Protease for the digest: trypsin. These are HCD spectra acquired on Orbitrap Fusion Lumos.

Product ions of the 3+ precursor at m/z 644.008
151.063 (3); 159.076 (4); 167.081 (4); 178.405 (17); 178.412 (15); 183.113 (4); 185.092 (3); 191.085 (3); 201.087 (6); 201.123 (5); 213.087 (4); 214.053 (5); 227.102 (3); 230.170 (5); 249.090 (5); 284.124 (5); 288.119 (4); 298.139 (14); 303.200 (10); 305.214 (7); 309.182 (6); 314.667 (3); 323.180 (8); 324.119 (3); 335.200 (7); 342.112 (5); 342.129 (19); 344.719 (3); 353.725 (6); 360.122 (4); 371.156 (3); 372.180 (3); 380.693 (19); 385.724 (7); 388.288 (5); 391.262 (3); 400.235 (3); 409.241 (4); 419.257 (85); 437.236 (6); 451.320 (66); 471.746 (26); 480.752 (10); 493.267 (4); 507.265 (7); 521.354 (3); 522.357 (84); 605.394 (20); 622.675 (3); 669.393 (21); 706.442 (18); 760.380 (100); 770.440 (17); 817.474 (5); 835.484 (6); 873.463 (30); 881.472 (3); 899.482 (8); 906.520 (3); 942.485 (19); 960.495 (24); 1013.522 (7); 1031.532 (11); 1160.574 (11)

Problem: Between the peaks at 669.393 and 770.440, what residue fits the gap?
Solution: The gap is 101.047, which matches threonine (T), residue mass 101.048.

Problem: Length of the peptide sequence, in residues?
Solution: Residue count: 12.

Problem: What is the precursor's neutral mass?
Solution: 1929.002 Da, obtained as 3 × (m/z − 1.00728).

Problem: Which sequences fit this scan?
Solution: [TMTpro]-NPEDLSAETM[Oxidation]AK[TMTpro], probability 99%

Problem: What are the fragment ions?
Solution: 451.320 -> y1 | 522.357 -> y2 | 669.393 -> y3 | 335.200 -> y3²⁺ | 770.440 -> y4 | 385.724 -> y4²⁺ | 899.482 -> y5 | 419.257 -> b1 | 760.380 -> b4 | 873.463 -> b5 | 960.495 -> b6 | 1031.532 -> b7 | 1160.574 -> b8 | 605.394 -> y3-CH4SO | 303.200 -> y3-CH4SO²⁺ | 706.442 -> y4-CH4SO | 353.725 -> y4-CH4SO²⁺ | 835.484 -> y5-CH4SO | 881.472 -> y5-H2O | 906.520 -> y6-CH4SO | 942.485 -> b6-H2O | 1013.522 -> b7-H2O | 391.262 -> a1 | 622.675 -> precursor-CH4SO³⁺ | 159.076 -> internal SA | 183.113 -> internal LS-H2O | 201.087 -> internal AE | 201.123 -> internal LS | 227.102 -> internal PE | 249.090 -> internal TM[Oxidation] | 288.119 -> internal SAE | 324.119 -> internal PED-H2O | 342.129 -> internal PED | 305.214 -> whole tag

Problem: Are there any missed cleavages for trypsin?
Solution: Zero.